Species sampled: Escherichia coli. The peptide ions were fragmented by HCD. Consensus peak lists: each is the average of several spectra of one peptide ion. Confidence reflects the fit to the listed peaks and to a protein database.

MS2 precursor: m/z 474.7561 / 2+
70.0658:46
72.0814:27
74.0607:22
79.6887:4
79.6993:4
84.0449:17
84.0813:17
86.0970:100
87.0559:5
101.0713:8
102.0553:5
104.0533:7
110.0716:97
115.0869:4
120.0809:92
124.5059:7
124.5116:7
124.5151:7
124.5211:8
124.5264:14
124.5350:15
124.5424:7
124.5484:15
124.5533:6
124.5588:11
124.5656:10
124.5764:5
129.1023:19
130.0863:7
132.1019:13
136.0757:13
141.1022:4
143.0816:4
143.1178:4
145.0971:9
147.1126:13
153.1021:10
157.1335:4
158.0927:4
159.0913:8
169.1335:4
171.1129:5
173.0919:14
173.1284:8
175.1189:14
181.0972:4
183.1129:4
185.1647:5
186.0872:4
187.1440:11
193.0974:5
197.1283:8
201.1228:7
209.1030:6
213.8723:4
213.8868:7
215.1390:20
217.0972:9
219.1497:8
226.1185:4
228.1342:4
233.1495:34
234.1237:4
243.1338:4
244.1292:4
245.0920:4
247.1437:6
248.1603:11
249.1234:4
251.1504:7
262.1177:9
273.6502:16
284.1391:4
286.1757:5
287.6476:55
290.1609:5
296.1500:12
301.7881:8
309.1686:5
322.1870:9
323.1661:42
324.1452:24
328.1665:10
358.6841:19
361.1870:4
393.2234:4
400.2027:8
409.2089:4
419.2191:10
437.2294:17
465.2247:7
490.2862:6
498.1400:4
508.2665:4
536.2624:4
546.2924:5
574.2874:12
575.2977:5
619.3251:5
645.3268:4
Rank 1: HWLHAATL (99%)
PTMs: none | Elemental formula: C45H65N13O10 | Monoisotopic mass: 947.4977 Da | Explained intensity: 44% | Bond coverage: 6 of 7 | Protein match: Esterase FrsA (frsA, P04335) | Position in protein: 124-131
Labelled peaks:
L/I immonium: 86.0970
H immonium: 110.0716
b4++: 287.6476
b5++: 323.1661
y2: 233.1495
b2: 324.1452
T immonium: 74.0607
y2-H2O: 215.1390
b6++: 358.6841
b3: 437.2294
y1: 132.1019
b4: 574.2874
a2: 296.1500
b3-H2O: 419.2191
internal-LHA: 322.1870
W immonium: 159.0913
b7-H2O++: 400.2027
a4: 546.2924
y3-H2O: 286.1757
b4 isotope: 575.2977
internal-AAT-H2O: 226.1185
internal-LHAA: 393.2234
b7++: 409.2089
b5: 645.3268
internal-WLHA: 508.2665
internal-AAT: 244.1292